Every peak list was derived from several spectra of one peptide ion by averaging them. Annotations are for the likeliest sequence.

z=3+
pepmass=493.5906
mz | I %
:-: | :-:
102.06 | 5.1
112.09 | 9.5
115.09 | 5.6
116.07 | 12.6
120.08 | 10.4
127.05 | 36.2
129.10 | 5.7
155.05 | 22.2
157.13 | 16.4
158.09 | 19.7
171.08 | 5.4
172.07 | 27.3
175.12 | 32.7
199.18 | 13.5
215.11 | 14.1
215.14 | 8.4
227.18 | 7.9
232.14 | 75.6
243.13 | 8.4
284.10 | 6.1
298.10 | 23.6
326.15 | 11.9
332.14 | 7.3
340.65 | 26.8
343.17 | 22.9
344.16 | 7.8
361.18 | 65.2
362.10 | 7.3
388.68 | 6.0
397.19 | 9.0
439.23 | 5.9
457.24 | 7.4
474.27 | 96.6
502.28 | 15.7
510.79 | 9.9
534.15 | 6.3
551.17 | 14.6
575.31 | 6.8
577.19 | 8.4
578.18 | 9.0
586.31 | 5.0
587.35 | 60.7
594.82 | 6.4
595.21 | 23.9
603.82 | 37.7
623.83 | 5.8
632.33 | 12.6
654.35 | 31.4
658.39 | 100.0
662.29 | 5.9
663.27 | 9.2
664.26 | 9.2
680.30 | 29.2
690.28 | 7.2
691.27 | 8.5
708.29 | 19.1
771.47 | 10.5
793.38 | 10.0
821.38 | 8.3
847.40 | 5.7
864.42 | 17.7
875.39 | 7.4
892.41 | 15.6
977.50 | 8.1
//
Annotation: 175.12: y1 +R, 232.14: y2 +G, 361.18: y3 +E, 474.27: y4 +L, 587.35: y5 +L, 658.39: y6 +A, 771.47: y7 +L, 575.31: y10^2+ +E(+21.98)NL, 603.82: y11^2+ +G, 654.35: y12^2+ +T, 172.07: b2 +GN, 595.21: b6, 708.29: b7 +L, 821.38: b8 +L, 892.41: b9 +A, 158.09: y1-NH3, 215.11: y2-NH3, 343.17: y3-H2O, 344.16: y3-NH3, 457.24: y4-NH3, 155.05: b2-NH3, 577.19: b6-H2O, 578.18: b6-NH3, 690.28: b7-H2O, 691.27: b7-NH3, 875.39: b9-NH3, 680.30: a7, 793.38: a8, 864.42: a9, 199.18: int(LL-CO), 215.14: int(LE-CO), 227.18: int(LL), 243.13: int(LE), 102.06: imm E, 112.09: imm R-NH3
Peptide candidates:
1. GNTGENLLALLEGR plus a sodium ion in place of a proton (+21.982 Da), site not determined - 0.99
Organism: Escherichia coli

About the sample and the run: Sample source (organism): Escherichia coli. Fragmentation method: HCD.